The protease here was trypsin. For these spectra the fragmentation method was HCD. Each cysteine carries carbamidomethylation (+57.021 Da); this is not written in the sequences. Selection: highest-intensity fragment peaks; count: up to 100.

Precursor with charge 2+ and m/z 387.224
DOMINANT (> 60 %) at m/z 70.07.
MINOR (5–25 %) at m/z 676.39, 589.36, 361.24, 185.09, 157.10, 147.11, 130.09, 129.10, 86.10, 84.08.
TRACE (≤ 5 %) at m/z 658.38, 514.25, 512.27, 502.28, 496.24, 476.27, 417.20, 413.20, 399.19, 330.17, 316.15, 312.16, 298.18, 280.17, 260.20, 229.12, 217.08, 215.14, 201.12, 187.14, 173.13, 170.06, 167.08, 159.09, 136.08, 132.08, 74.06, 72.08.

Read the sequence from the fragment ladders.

The precursor's neutral mass is 772.433 Da, given m/z 387.224 and charge 2+.

y ions, from the C-terminus, starting at water plus a proton (19.018):
y1 147.11: +128.09 = K
y2 260.20: +113.09 = L/I
y3 361.24: +101.04 = T
y4 476.27: +115.03 = D
y5 589.36: +113.09 = L/I
y6 676.39: +87.03 = S
MH+ minus the last y ion: 97.05 = P

b ladder as read from the N-terminus, with a proton (1.007) as the base:
b2 185.09: +184.08 = a gap that could be P + S
b3 298.18: +113.09 = L/I
b4 413.20: +115.02 = D
b5 514.25: +101.05 = T
Between the last b ion and the whole peptide (MH+ - H2O): 241.18 = a gap that could be K + L/I

Result: PSLDTLK, 772.433 Da (calculated). The ladders do not distinguish L from I.

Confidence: 99%
What each peak is:
P immonium: 70.07
T immonium: 74.06
K-NH3 immonium: 84.08
L/I immonium: 86.10
y1-H2O: 129.10
y1-NH3: 130.09
y1: 147.11
a2: 157.10
b2-H2O: 167.08
internal SL-CO: 173.13
b2: 185.09
internal TL-CO: 187.14
internal SL: 201.12
internal TL: 215.14
internal DT: 217.08
internal LD: 229.12
y2: 260.20
b3-H2O: 280.17
b3: 298.18
internal LDT-H2O: 312.16
internal SLD: 316.15
internal LDT: 330.17
y3: 361.24
b4: 413.20
internal SLDT: 417.20
y4: 476.27
b5-H2O: 496.24
b5: 514.25
y5: 589.36
y6-H2O: 658.38
y6: 676.39